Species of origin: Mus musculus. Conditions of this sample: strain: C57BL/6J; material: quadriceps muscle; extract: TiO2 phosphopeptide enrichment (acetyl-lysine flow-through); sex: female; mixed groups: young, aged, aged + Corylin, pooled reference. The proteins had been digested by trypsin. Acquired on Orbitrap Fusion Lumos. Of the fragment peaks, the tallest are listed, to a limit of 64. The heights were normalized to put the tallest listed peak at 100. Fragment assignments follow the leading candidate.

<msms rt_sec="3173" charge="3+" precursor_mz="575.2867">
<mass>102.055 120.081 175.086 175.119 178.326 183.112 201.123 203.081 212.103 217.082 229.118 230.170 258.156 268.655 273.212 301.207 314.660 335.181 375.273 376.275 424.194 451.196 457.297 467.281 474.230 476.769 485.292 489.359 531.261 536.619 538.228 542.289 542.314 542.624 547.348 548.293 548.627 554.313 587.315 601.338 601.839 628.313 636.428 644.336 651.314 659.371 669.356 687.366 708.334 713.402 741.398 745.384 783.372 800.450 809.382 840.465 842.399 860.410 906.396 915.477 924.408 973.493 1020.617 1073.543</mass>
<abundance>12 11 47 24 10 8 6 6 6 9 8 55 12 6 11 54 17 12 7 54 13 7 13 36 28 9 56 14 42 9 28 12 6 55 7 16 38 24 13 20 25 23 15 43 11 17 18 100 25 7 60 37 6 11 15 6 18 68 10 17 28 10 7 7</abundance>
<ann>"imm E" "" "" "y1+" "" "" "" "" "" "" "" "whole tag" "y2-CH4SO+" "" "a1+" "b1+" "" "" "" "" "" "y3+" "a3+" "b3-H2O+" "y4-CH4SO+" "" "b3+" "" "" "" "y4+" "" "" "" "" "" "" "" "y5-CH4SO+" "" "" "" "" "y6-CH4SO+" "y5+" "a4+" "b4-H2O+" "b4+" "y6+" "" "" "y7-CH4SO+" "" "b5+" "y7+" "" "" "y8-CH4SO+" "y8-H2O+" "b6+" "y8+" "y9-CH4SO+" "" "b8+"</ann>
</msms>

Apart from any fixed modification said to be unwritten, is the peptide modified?
Yes, this peptide carries a TMT 6/10/11-plex tag on the N-terminus, oxidation on W4 and oxidation on M12.

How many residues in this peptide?
Peptide length = 13 residues.

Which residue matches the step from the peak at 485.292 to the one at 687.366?
Here the gap is 202.074, a match for tryptophan (W) with oxidation with its residue mass of 202.074.

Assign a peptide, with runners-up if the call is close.
[TMT6plex]-APSW[Oxidation]IDTGLSEM[Oxidation]R
Confidence: 90%

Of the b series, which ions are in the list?
b1, b3, b4, b5, b6 and b8.

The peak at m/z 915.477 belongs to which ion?
Ion b6+ is the peak at m/z 915.477: the first 6 residues (APSWID), charge 1+.